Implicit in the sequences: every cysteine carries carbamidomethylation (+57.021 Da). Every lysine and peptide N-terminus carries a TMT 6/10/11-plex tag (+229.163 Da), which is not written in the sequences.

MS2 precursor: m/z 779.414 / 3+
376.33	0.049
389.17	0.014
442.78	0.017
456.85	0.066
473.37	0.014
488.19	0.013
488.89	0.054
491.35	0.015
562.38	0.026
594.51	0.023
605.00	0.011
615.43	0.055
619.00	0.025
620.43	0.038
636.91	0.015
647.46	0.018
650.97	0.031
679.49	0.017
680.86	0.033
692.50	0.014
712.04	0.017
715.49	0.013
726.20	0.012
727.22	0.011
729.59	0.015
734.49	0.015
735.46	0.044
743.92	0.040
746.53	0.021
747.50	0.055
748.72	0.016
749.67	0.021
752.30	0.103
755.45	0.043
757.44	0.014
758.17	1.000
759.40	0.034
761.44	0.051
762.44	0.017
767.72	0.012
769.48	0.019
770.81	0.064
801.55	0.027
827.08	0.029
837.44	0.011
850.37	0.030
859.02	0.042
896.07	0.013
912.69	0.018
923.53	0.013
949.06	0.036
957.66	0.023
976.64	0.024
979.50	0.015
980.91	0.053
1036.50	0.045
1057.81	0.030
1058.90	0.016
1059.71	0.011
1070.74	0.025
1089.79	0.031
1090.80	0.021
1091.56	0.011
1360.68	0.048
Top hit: M[Oxidation]KLEPNLGEDDEDK, confident
PTMs: oxidation on M1
Chemical formula: C91[13C]12H169N20[15N]3O35S
Calculated monoisotopic mass: 2335.2186 Da
Bonds covered: 7 of 13
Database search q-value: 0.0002
Taxon: Homo sapiens
Observed mass: 2335.220 Da
Order not fixed by the main ion series: M1-E4, P5-N6, G8-E9, E12-D13
Interpreted peaks:
488.89,b4²⁺
376.33,y1
1360.68,y10
1036.50,y7
735.46,y4
859.02,b11²⁺
743.92,b9²⁺
620.43,y3
680.86,y10²⁺
650.97,b7²⁺
850.37,y5
801.55,b10²⁺
976.64,b4
594.51,b6²⁺

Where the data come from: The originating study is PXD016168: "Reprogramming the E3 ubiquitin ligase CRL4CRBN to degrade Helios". Sample species: Homo sapiens. Sample details: run type: fraction series; strain: Jurkat; material: cells; health: T-cell acute lymphoblastic leukemia cell line; time: 4 hours; tmt channels: vehicle (DMSO) x3, ALV1 1 µM, ALV2 1 µM; fraction: 9. The protein sample was treated with trypsin for digestion. The fragmentation method was CID, and the measurements were made on Orbitrap Fusion Lumos. Expect fragment mass errors of up to 0.5 m/z.